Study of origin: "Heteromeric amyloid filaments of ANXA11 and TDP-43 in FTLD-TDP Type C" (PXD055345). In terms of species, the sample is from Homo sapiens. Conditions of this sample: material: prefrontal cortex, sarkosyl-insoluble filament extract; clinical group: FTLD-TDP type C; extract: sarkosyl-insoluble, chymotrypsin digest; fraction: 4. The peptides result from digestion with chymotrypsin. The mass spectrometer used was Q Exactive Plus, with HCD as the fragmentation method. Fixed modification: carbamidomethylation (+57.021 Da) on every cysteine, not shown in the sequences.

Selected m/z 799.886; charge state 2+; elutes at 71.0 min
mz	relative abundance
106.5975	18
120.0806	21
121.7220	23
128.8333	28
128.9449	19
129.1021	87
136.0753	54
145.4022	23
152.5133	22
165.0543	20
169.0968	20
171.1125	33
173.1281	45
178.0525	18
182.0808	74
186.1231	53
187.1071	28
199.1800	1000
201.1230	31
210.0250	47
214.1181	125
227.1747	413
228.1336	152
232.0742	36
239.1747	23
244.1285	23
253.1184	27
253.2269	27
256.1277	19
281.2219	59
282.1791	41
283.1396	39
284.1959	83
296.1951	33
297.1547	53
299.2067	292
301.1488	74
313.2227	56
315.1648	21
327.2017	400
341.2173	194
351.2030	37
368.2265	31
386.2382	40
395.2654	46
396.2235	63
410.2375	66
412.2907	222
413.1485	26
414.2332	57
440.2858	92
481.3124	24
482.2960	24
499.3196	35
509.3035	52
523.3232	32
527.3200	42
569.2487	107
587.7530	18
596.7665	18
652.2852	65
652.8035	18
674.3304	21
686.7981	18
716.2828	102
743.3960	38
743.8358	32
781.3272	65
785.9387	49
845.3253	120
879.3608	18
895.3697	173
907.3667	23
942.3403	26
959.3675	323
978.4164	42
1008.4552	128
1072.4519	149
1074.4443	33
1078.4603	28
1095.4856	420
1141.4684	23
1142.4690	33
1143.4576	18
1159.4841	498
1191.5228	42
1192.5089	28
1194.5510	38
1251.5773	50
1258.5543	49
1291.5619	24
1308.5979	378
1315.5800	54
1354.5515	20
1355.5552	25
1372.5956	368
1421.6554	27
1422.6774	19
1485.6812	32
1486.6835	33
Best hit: ILGGVSLNEM[Oxidation]RCAY
How sure: high
Modified residues: oxidation on M10
Bond coverage: 13 of 13
Species: Homo sapiens
Measured neutral mass: 1597.757 Da
Stretches of unproven order: none
Matched peaks:
mz,ion
136.0753,Y immonium
169.0968,int. VS-H2O
171.1125,int. LG
173.1281,int. SL-CO
182.0808,y1
187.1071,int. VS
199.1800,a2
201.1230,int. SL
214.1181,int. GGV
227.1747,b2
228.1336,int. LN
232.0742,int. CA
244.1285,int. GVS
253.1184,y2
284.1959,b3
297.1547,int. SLN-H2O
301.1488,int. GGVS
313.2227,a4
315.1648,int. SLN
327.2017,int. LGGV
341.2173,b4
412.2907,a5
413.1485,y3
414.2332,int. VSLN
440.2858,b5
499.3196,a6
509.3035,b6-H2O
527.3200,b6
569.2487,y4
652.2852,y5-CH4SO
686.7981,y12 2+
716.2828,y5
781.3272,y6-CH4SO
845.3253,y6
895.3697,y7-CH4SO
942.3403,y7-NH3
959.3675,y7
1008.4552,y8-CH4SO
1072.4519,y8
1095.4856,y9-CH4SO
1141.4684,y9-H2O
1159.4841,y9
1194.5510,y10-CH4SO
1251.5773,y11-CH4SO
1258.5543,y10
1308.5979,y12-CH4SO
1315.5800,y11
1372.5956,y12
1485.6812,y13
1486.6835,y13 13C